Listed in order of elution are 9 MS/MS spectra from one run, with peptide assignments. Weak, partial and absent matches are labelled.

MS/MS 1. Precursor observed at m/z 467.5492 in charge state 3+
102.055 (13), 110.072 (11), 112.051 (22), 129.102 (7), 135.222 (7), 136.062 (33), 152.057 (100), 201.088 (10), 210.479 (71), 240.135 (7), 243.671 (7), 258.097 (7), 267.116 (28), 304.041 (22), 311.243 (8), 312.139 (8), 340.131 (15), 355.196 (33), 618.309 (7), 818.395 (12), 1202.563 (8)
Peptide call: TTFSADDSDARSK [weak, 50%]
Observed mass: 1399.626 Da
Assigned peaks: 129.10 is y1-H2O

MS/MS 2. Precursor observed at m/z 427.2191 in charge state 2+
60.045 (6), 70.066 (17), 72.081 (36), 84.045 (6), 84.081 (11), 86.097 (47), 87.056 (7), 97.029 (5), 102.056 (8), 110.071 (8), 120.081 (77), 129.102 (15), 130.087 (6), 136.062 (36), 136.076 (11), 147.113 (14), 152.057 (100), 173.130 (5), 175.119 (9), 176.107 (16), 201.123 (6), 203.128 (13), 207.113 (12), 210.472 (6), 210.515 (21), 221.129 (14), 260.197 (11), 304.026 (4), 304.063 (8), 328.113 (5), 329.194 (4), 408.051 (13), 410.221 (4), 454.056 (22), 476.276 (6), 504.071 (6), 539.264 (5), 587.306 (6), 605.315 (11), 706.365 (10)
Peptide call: FTESELK [strong, 90%]
PTMs: none | Observed mass: 852.424 Da | Residues whose order the peaks leave open: S4-E5
Assigned peaks: 120.08 is imm. F, 86.10 is imm. L/I, 129.10 is y1-H2O, 221.13 is a2, 147.11 is y1, 605.32 is y5, 260.20 is y2, 84.08 is imm. K-NH3, 706.37 is y6, 102.06 is imm. E, 84.05 is imm. E-H2O, 60.05 is imm. S, 130.09 is y1-NH3, 587.31 is y5-H2O, 476.28 is y4

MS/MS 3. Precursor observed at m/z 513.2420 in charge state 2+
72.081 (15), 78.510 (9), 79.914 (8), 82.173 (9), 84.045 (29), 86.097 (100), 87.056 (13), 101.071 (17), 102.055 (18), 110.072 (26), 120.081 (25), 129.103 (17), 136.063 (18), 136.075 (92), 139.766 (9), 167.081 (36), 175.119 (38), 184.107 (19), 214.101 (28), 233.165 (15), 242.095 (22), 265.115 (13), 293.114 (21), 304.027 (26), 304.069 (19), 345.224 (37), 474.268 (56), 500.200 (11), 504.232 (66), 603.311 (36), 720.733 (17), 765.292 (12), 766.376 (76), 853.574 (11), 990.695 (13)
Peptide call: QMYEEGIR [strong, 95%]
PTMs: none | Observed mass: 1024.469 Da | Residues whose order the peaks leave open: Q1-M2, G6-I7
Assigned peaks: 86.10 is imm. L/I, 136.08 is imm. Y, 766.38 is y6, 504.23 is prec-H2O++, 474.27 is y4, 175.12 is y1, 345.22 is y3, 603.31 is y5, 84.05 is imm. E-H2O, 242.10 is b2-H2O, 293.11 is internal YE, 102.06 is imm. E, 101.07 is a1

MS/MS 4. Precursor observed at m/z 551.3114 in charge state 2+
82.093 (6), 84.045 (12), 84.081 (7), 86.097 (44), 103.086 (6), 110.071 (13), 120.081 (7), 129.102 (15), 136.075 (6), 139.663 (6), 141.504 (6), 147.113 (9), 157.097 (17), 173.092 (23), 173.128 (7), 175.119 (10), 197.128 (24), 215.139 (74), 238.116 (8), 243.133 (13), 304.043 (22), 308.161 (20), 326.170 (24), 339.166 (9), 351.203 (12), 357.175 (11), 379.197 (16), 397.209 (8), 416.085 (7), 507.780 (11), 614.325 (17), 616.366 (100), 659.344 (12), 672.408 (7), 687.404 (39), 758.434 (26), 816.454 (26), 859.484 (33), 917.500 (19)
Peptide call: EITAAPSATIK [strong, 95%]
PTMs: none | Observed mass: 1100.608 Da | Residues whose order the peaks leave open: E1-I2, P6-I10
Assigned peaks: 616.37 is y6, 215.14 is a2, 86.10 is imm. L/I, 687.40 is y7, 859.48 is y9, 758.43 is y8, 326.17 is b3-H2O, 173.09 is internal TA, 129.10 is y1-H2O, 243.13 is b2, 84.05 is imm. E-H2O, 357.18 is internal PSAT, 147.11 is y1, 397.21 is b4-H2O, 84.08 is imm. K-NH3

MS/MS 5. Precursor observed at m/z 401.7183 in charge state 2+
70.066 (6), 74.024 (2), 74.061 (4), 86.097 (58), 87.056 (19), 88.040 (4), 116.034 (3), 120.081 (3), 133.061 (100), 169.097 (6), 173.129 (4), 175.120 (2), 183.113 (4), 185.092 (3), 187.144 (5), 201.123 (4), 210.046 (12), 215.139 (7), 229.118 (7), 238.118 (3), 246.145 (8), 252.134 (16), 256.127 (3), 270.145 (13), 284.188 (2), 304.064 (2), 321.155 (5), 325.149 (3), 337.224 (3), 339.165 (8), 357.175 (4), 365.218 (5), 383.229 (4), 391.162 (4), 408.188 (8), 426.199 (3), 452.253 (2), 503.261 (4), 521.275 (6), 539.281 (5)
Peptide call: no reliable match
Observed mass: 801.422 Da

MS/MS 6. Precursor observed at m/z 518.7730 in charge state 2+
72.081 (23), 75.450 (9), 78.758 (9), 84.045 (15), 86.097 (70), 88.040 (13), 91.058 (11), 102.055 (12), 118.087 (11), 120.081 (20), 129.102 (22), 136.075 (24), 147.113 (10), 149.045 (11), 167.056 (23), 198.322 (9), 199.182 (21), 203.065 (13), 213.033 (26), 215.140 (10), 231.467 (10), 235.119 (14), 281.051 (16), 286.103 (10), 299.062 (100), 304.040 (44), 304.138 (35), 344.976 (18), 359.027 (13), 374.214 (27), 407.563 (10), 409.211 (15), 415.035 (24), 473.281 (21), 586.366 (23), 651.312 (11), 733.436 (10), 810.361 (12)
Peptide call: SSEFLVGAAR [strong, 85%]
PTMs: none | Observed mass: 1035.531 Da | Residues whose order the peaks leave open: S1-E3, G7-R10
Assigned peaks: 86.10 is imm. L/I, 374.21 is y4, 586.37 is y6, 72.08 is imm. V, 473.28 is y5, 120.08 is imm. F, 84.05 is imm. E-H2O, 102.06 is imm. E, 733.44 is y7, 286.10 is b3-H2O

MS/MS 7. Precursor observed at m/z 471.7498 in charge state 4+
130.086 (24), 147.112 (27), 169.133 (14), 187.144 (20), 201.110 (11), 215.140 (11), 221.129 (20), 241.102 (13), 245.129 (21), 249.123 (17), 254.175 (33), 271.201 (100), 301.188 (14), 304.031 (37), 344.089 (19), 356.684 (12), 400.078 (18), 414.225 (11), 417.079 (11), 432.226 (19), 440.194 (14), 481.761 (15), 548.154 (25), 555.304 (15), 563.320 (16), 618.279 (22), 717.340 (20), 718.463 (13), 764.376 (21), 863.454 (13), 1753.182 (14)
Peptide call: unassigned
Observed mass: 1882.970 Da

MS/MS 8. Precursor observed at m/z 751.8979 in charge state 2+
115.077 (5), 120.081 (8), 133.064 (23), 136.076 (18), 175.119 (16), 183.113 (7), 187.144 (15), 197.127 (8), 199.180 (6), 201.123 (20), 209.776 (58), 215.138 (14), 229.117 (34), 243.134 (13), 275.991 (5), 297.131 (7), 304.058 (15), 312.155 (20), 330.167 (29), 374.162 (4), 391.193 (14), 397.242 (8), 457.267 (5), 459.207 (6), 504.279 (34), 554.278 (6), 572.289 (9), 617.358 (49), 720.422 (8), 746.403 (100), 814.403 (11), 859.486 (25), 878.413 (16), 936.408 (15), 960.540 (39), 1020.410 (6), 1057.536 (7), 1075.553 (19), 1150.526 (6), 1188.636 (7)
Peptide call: not identified
Observed mass: 1501.781 Da

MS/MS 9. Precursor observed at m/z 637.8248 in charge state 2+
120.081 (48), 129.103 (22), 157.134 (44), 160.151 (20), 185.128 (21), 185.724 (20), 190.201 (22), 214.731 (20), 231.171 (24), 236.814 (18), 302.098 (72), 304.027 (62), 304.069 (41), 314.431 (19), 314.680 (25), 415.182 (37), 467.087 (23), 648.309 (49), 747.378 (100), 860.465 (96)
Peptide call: no reliable match
Observed mass: 1273.635 Da

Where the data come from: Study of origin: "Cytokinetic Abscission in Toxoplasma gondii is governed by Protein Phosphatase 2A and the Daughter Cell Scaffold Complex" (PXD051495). Sample species: Toxoplasma gondii. The study characterizes a predicted protein phosphatase 2A complex (PP2A-2) and Daughter Cell Scaffold proteins needed for cytokinetic abscission in Toxoplasma gondii tachyzoites. Co-immunoprecipitation of epitope-tagged PP2A-A2 (myc) and PP2A-C2 (Ty) from conditional knockdown strains, with the parental DiCre strain as control, was analysed by mass spectrometry to find interacting partners, in one biological replicate; the soluble input fraction was also analysed. Parasite lysates immunoprecipitated with anti-Ty or anti-myc on protein A beads; iST kit (IP) or urea/trypsin in-solution digestion (input); nanoLC C18 90 min gradient, Q Exactive HF, data-dependent HCD. The digestion used trypsin. Acquisition was done on Q Exactive HF.